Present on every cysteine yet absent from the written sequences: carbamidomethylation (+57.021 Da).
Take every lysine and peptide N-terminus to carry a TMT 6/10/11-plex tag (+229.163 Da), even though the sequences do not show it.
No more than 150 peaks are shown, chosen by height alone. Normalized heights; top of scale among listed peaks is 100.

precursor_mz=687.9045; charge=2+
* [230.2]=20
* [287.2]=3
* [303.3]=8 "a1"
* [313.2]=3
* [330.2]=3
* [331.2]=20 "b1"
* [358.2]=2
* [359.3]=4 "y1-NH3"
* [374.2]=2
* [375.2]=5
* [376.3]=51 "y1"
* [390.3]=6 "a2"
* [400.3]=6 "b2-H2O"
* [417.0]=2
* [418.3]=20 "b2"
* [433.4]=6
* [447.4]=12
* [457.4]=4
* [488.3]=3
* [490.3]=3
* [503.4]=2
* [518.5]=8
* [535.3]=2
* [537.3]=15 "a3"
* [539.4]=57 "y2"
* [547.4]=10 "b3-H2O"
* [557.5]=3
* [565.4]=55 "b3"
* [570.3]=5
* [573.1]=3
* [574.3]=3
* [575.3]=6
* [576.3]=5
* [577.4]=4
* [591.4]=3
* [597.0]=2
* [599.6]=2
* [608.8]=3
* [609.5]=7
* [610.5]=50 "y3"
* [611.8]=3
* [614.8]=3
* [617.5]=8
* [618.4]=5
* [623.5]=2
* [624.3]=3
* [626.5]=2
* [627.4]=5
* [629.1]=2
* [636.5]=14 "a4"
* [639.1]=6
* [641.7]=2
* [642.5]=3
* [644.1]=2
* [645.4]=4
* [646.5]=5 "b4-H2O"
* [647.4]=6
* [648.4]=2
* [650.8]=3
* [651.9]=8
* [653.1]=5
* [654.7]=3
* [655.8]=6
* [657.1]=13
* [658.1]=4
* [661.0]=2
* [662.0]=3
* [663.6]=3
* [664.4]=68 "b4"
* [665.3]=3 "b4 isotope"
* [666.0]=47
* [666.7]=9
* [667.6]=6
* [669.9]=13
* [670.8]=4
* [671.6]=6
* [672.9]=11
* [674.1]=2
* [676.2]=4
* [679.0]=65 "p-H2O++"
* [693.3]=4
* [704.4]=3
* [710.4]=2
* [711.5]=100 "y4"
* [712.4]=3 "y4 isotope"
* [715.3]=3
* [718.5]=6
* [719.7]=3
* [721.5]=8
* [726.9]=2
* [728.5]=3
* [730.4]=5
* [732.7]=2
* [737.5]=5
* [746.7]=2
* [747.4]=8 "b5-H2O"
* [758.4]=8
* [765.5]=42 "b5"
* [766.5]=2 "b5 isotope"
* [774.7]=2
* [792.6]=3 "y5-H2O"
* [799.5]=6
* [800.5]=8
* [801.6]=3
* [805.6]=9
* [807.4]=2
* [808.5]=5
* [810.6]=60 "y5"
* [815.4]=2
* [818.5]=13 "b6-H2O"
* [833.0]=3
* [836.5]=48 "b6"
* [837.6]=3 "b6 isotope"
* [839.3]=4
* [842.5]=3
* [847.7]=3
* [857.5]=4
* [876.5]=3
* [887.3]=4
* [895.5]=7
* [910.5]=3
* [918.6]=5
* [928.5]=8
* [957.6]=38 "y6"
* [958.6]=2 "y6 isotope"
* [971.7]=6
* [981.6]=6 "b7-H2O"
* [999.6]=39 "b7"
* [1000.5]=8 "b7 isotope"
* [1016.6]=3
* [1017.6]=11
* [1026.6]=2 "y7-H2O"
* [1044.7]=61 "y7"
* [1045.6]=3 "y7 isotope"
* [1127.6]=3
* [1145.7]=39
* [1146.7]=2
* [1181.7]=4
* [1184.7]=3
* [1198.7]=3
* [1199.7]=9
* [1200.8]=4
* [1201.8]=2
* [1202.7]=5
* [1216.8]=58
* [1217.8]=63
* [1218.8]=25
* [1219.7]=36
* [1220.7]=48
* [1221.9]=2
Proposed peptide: TSFVTAYK
Probability correct: 99%
Chemical formula: C59[13C]8H105N11[15N]2O17; Monoisotopic mass: 1373.7960 Da; Error: -1.2 ppm; Protein: Dedicator of cytokinesis protein 2 (DOCK2, Q92608); Taxon: Homo sapiens; Residues the ladder does not order: none

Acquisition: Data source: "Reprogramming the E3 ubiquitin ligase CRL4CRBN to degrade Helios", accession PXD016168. The sample derives from Homo sapiens. Experimental condition: run type: fraction series; strain: Jurkat; material: cells; health: T-cell acute lymphoblastic leukemia cell line; time: 4 hours; tmt channels: vehicle (DMSO) x3, ALV1 1 µM, ALV2 1 µM; fraction: 15. Proteolysis: trypsin. Which instrument and fragmentation? Orbitrap Fusion Lumos and CID. MS2 resolution: low (0.5 m/z tolerance).